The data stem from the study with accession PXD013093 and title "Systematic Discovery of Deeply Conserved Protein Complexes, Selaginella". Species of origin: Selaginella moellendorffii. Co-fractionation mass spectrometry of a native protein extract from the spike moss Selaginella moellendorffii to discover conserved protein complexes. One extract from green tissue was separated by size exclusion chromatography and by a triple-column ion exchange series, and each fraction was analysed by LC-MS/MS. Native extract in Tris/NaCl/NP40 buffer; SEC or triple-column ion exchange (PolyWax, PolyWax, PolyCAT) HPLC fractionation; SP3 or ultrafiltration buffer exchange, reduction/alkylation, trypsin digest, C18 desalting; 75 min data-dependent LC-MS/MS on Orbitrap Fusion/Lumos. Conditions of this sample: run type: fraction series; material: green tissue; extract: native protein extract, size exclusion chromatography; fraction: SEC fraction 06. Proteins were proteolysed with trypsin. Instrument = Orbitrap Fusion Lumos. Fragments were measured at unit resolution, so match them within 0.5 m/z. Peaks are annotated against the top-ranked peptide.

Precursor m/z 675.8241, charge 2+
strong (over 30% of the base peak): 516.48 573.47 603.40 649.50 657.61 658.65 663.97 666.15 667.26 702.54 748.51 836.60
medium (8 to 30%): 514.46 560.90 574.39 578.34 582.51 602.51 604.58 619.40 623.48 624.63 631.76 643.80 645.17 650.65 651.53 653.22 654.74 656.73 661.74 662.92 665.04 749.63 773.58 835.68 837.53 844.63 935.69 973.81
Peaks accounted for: {"y4": 516.48, "y5 +S": 603.40, "y6 +V": 702.54, "y7 +A": 773.58, "y8 +A": 844.63, "y10(2+) +FE": 560.90, "b5": 578.34, "b6 +A": 649.50, "b7 +V": 748.51, "b8 +S": 835.68, "precursor-H2O(2+)": 667.26, "y5 13C": 604.58, "b6 13C": 650.65, "b7 13C": 749.63}
ID: MVFEAAVSPDER, almost certain
Formula: C58H91N15O20S; Theoretical neutral mass: 1349.6286 Da; Explained intensity: 47%; Bond coverage: 6 of 11; From protein: Importin N-terminal domain-containing protein (SELMODRAFT_124593, D8STN0); Species: Selaginella moellendorffii; Stretches of unproven order: M1-V2, F3-E4, P9-R12